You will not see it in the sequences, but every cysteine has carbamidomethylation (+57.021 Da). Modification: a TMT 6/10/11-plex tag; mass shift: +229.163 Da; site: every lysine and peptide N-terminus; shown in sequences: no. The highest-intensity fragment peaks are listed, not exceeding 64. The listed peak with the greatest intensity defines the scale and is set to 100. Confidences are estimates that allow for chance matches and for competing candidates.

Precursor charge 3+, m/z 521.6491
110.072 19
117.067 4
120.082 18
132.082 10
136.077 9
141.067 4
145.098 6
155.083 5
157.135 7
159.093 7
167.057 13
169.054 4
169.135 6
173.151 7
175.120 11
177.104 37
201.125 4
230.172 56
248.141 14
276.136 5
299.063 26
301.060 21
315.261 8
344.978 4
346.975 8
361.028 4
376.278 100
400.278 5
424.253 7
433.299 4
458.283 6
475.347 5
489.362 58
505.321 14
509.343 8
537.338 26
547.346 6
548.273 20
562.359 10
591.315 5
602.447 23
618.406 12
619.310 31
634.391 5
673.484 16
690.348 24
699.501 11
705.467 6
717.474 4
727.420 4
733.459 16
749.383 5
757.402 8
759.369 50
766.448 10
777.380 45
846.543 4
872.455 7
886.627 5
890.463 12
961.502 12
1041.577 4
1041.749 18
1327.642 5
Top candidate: TCGAASLALLK 99%
Formula: C63[13C]8H125N15[15N]2O19S | Monoisotopic mass: 1561.9267 Da | Precursor mass error: -0.8 ppm | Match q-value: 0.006 | Organism: Cupriavidus necator | Observed mass: 1561.925 Da
Peak assignments:
m/z 201.125: internal-SL
m/z 230.172: tag ion
m/z 376.278: y(1)
m/z 489.362: y(2)
m/z 548.273: b(3)
m/z 591.315: a(4)
m/z 602.447: y(3)
m/z 619.310: b(4)
m/z 673.484: y(4)
m/z 690.348: b(5)
m/z 749.383: a(6)
m/z 759.369: b(6)-H2O
m/z 777.380: b(6)
m/z 872.455: b(7)-H2O
m/z 890.463: b(7)
m/z 961.502: b(8)

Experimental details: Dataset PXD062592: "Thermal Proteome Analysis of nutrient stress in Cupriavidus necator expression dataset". Species of origin: Cupriavidus necator H16. Conditions of this sample: strain: H16; material: cells. Protease used: trypsin. Acquired on Q Exactive. Fragment peaks have been charge-reduced to 1+ wherever their charge could be determined.